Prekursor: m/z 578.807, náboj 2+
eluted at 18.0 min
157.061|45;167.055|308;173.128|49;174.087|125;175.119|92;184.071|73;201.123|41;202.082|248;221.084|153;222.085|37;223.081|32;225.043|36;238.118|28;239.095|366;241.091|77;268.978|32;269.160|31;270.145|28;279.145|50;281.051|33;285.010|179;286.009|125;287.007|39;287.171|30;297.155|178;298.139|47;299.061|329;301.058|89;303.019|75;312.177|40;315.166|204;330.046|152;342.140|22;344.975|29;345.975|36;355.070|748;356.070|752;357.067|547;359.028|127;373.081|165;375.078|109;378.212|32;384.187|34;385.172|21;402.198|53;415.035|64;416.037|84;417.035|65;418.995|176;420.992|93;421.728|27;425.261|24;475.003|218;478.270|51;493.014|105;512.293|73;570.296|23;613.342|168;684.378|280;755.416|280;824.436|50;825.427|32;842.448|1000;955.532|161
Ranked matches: {"NSISAATSLHR": 0.99}
Modifications: none | Calculated mass: 1155.5996 Da | Intensity explained: 37% | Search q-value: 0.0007 | Measured neutral mass: 1155.599 Da
Peak labels:
m/z 174.087: a2
m/z 175.119: y1
m/z 184.071: b2-18
m/z 202.082: b2
m/z 287.171: a3
m/z 297.155: b3-18
m/z 298.139: b3-17
m/z 312.177: y2
m/z 315.166: b3
m/z 378.212: y7^2+
m/z 384.187: b4-18
m/z 385.172: b4-17
m/z 402.198: b4
m/z 421.728: y8^2+
m/z 425.261: y3
m/z 478.270: y9^2+
m/z 512.293: y4
m/z 570.296: parent-17^2+
m/z 613.342: y5
m/z 684.378: y6
m/z 755.416: y7
m/z 824.436: y8-18
m/z 825.427: y8-17
m/z 842.448: y8
m/z 955.532: y9

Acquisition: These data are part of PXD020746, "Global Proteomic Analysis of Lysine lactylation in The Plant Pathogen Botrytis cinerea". Sample conditions: organism: Botrytis cinerea; strain: B05.10; material: mycelium; genotype: wild type; medium: YEPD; extract: anti-lactyllysine enriched tryptic peptides. Enzymatic digestion was performed using trypsin. Mass spectrometer: Q Exactive HF. Fragmentation method: HCD.